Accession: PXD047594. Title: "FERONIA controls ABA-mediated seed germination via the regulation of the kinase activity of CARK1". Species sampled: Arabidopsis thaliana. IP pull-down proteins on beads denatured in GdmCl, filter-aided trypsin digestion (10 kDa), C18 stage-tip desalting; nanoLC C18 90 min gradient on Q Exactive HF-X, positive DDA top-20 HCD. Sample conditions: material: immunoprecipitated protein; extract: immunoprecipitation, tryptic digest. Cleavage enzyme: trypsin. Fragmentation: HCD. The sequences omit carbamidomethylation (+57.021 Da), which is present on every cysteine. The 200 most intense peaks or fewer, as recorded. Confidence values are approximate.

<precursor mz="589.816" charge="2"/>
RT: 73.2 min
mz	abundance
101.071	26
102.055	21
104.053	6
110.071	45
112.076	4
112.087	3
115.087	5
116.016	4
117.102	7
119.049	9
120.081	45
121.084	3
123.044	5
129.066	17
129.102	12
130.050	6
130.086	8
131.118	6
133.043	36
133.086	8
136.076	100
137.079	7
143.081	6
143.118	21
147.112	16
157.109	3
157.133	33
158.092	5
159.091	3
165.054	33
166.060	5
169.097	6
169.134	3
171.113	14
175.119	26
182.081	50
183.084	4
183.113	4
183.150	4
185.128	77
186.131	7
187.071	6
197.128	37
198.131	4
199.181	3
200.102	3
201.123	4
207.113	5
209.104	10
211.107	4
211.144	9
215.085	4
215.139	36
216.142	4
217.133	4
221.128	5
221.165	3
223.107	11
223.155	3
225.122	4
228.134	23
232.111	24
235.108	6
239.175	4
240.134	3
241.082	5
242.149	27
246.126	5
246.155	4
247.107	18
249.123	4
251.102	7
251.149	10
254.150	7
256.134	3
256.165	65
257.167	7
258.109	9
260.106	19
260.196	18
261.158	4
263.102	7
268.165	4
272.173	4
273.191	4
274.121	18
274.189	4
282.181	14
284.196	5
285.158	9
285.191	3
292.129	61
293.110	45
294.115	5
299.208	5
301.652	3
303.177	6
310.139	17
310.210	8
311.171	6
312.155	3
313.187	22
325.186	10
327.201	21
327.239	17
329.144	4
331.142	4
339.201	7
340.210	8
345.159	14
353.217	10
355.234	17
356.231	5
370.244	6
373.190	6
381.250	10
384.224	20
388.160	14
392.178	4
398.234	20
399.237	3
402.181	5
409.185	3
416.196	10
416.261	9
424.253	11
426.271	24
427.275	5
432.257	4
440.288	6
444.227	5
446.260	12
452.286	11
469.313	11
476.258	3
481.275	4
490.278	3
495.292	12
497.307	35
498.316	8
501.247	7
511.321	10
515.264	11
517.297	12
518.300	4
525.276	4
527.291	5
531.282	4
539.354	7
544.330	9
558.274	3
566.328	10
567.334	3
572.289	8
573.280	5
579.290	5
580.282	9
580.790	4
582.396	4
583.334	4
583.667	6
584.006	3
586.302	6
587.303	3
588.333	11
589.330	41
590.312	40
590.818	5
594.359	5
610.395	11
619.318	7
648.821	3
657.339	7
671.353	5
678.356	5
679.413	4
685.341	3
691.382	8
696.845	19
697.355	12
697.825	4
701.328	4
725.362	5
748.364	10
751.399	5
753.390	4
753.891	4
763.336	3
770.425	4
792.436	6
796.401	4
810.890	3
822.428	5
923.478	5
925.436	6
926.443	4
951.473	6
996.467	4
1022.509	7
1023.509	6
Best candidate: LAAVAALCVQY
Assignment confidence: 99%
Chemical formula: C53H87N13O15S
Explained intensity: 35%
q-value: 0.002
Measured neutral mass: 1177.617 Da
Peptide ends: one end was not made by the enzyme
Stretches of unproven order: L1-A2
Peaks accounted for:
182.08  y1
310.14  y2
185.13  b2
256.17  b3
355.23  b4
426.27  b5
497.31  b6
610.40  b7
770.43  b8
292.13  y2-H2O
293.11  y2-NH3
392.18  y3-NH3
157.13  a2
327.24  a4
469.31  a6
582.40  a7
242.15  internal AAV
313.19  internal AAVA
345.16  internal ALC
373.19  internal LCV
416.20  internal AALC
444.23  internal ALCV
501.25  internal LCVQ
101.07  imm Q
133.04  imm C(cam)
136.08  imm Y
137.08  imm Y isotope
183.08  y1 isotope
186.13  b2 isotope
257.17  b3 isotope
294.12  y2-NH3 isotope
427.28  b5 isotope